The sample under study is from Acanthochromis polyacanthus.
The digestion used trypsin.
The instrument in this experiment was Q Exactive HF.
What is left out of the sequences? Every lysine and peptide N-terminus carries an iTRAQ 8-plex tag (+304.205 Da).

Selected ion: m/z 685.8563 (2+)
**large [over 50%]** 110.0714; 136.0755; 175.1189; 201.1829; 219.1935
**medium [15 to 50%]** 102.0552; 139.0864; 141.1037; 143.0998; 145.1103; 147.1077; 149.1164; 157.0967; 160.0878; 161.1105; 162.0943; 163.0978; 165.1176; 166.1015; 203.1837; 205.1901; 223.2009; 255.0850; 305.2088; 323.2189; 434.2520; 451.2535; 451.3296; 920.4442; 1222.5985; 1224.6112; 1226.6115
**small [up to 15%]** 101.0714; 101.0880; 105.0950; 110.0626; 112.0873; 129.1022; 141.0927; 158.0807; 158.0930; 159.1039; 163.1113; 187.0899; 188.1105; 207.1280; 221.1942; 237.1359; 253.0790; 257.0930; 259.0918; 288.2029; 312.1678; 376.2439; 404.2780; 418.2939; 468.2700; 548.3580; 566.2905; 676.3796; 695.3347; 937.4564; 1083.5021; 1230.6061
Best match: ELEEDYIR (very high)
Monoisotopic mass: 1369.7032 Da
Precursor error: -3.8 ppm
Share of listed intensity explained: 20%
Bond coverage: 6 of 7
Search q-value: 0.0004
Precursor neutral mass: 1369.698 Da
Peak identities: 175.12: y1, 288.20: y2, 566.29: y4, 695.33: y5, 937.46: y7, 434.25: b1, 676.38: b3, 920.44: b5, 1083.50: b6, 158.09: y1-17, 102.06: Imm-E, 112.09: Imm-R-17, 136.08: Imm-Y, 305.21: cleaved tag